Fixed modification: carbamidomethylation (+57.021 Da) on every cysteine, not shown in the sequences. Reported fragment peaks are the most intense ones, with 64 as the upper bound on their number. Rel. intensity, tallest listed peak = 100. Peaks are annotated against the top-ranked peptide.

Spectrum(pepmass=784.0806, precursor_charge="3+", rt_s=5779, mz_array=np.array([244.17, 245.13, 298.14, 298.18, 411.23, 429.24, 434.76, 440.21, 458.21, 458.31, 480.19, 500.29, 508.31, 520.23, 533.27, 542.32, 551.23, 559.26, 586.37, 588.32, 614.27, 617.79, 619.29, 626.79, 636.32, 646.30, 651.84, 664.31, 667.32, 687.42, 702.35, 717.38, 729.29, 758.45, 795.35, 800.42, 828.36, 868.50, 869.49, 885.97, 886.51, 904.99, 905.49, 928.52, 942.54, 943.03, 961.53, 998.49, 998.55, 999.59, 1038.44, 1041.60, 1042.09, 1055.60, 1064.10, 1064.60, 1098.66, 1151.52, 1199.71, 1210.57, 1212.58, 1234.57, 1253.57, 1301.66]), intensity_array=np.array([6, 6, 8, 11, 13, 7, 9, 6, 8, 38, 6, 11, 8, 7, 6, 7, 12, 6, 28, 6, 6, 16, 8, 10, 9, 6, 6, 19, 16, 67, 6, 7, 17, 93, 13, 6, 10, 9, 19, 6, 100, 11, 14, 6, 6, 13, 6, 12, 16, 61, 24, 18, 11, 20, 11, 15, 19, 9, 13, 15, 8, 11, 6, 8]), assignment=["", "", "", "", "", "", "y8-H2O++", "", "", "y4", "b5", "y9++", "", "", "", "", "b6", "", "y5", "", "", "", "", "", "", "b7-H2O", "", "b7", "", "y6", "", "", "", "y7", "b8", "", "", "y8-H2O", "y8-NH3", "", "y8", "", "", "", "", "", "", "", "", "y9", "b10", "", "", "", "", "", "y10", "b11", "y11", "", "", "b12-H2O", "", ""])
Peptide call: MGSGFALMNELTVIQATQGLLR, probability 65%; or MGSGFALMNELTVIQATQGLIR, probability 30%
These differ only by I and L, which have the same mass.
Precursor neutral mass: 2349.220 Da

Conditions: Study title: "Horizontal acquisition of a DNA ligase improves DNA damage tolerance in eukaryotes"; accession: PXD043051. The sample material stems from Adineta vaga. Experimental condition: material: whole animal soluble protein extract. Cleavage enzyme: trypsin. Measured on timsTOF Pro.